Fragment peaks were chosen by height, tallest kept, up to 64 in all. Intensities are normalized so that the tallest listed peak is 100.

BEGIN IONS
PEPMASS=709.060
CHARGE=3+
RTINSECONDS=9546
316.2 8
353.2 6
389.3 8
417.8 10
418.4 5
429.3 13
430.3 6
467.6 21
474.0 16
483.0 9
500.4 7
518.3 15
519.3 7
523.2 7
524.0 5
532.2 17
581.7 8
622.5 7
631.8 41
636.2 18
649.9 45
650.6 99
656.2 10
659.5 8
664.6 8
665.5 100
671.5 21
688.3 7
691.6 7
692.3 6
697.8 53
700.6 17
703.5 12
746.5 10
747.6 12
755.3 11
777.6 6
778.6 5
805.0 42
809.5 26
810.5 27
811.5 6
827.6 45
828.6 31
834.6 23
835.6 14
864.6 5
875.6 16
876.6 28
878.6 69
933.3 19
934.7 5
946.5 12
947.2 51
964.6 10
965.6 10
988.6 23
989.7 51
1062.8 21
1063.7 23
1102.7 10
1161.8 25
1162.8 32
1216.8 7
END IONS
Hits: {"(tmt)-YVATLGVEVHPLVFHTN": "very strong"}
From protein: GTP-binding nuclear protein Ran (RAN, P62826)
Taxon: Homo sapiens
Observed mass: 2124.158 Da
Termini: one end was not made by the enzyme
Fragment annotation:
y3-H2O	353.2
b5^2+	389.3
b6^2+	417.8
y8-H2O^2+	474.0
y8^2+	483.0
y4-H2O	500.4
y4	518.3
b8^2+ or y9^2+	532.2
b9^2+	581.7
b15^3+	631.8
b10^2+	649.9
b16^3+	665.5
precursor-H2O^3+	703.5
b12^2+	755.3
b5	777.6
b13^2+	805.0
y7-H2O	809.5
y7-NH3	810.5
y7-NH3 isotope	811.5
y7	827.6
b6	834.6
b6 isotope	835.6
b15^2+ or y8-H2O	946.5
y8	964.6
b8	1062.8
y9	1063.7
b9	1161.8

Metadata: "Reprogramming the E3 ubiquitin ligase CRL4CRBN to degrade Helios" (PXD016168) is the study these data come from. The sample comes from Homo sapiens. Protease for the digest: trypsin. Mass spectrometer Orbitrap Fusion Lumos, fragmentation CID. The fragment scans are low resolution (about ±0.5 m/z).